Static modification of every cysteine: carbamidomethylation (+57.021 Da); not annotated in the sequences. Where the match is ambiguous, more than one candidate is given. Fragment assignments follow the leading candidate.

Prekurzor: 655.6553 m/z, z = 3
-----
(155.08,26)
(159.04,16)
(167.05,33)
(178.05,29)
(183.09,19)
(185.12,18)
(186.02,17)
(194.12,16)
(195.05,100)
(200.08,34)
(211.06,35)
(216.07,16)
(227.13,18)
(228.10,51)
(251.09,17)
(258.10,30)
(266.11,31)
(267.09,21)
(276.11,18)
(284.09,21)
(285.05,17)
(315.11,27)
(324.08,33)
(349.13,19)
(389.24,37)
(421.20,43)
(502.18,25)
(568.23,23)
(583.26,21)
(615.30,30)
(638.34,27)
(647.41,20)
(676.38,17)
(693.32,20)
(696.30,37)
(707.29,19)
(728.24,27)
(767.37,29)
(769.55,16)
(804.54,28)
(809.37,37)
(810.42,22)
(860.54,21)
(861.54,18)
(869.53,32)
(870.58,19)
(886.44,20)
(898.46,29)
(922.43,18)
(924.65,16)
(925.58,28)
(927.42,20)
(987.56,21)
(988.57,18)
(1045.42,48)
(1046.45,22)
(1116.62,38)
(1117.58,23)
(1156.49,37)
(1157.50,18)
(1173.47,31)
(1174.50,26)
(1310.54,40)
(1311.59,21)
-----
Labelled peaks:
- 155.08: y1
- 200.08: a2
- 211.06: y3(2+) or b2-NH3
- 228.10: b2
- 266.11: y2-H2O
- 284.09: y2
- 349.13: y8(3+) or y5(2+)
- 421.20: y3
- 568.23: y4
- 638.34: b6-NH3
- 696.30: y5
- 767.37: y6
- 769.55: y12(2+)
- 860.54: y14-H2O(2+)
- 869.53: y14(2+)
- 898.46: y7
- 1045.42: y8
- 1046.45: y8 13C
- 1173.47: y9
- 1174.50: y9 13C
- 1310.54: y10
- 1311.59: y10 13C
Match: VQEANIHQFMAQFHEK[+8.0142]
Certainty: 99%
PTMs: a heavy SILAC label on K16
Theoretical neutral mass: 1963.9454 Da
Intensity explained: 39%
Bonds covered: 12 of 15
Protein: Ubiquitin conjugation factor E4 A (UBE4A, Q14139)
Protein positions: 365-380
Protein's organism: Homo sapiens
Residues whose order the peaks leave open: V1-Q2, E3-A4, N5-I6

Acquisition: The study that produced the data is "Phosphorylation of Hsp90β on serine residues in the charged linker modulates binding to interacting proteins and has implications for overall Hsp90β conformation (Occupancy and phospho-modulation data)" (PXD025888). Sample species: Homo sapiens. For these measurements the instrument was Orbitrap Fusion. Expect fragment mass errors of up to 0.5 m/z.